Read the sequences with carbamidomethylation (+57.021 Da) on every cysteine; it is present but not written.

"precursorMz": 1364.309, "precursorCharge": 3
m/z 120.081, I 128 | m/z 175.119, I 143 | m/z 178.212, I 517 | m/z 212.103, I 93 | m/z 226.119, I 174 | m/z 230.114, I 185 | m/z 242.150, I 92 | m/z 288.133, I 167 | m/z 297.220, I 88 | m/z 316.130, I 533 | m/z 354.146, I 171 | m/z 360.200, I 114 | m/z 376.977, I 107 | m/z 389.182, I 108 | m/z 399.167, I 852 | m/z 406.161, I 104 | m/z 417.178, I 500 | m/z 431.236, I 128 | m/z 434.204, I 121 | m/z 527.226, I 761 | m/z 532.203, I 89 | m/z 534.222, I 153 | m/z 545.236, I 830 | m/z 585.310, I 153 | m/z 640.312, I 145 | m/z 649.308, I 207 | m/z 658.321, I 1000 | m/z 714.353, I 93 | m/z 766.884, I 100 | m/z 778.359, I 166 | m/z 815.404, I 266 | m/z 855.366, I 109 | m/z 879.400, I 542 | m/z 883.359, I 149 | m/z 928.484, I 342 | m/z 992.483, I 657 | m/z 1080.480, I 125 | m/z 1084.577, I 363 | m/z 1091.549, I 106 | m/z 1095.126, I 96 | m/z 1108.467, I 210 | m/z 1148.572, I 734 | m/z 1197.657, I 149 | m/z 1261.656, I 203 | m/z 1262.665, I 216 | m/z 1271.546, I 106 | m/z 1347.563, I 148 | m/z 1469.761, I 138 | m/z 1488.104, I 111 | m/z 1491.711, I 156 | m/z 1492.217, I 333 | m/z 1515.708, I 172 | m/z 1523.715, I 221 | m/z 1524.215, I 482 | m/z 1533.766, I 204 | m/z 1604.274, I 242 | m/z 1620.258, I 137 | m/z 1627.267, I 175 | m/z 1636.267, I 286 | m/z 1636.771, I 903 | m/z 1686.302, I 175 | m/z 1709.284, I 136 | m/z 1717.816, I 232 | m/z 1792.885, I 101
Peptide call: none found

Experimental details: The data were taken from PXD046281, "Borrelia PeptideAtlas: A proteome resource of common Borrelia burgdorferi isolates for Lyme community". The sample was obtained from Borreliella burgdorferi. The sample: run type: fraction series; strain: B31-5A4; extract: total proteome, high pH reversed-phase fractionation; fraction: fraction 9.